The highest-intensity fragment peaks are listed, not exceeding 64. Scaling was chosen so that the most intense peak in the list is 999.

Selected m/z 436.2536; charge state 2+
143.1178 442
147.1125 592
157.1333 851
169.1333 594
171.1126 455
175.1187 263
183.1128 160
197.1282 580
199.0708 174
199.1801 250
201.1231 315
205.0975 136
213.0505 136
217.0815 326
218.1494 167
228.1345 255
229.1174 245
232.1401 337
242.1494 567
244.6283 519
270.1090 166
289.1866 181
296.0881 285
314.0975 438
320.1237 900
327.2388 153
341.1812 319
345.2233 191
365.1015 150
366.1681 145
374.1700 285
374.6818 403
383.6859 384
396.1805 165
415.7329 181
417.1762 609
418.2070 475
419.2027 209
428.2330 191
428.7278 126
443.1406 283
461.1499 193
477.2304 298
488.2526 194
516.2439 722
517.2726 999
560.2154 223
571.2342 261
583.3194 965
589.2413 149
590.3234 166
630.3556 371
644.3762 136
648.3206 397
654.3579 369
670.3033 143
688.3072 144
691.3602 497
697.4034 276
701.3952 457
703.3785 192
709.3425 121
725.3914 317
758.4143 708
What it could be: no reliable match
Neutral mass: 870.493 Da

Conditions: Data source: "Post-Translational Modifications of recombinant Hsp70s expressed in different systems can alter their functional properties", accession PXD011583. Sample details: extract: in-gel trypsin digest. MS/MS acquired on Q Exactive.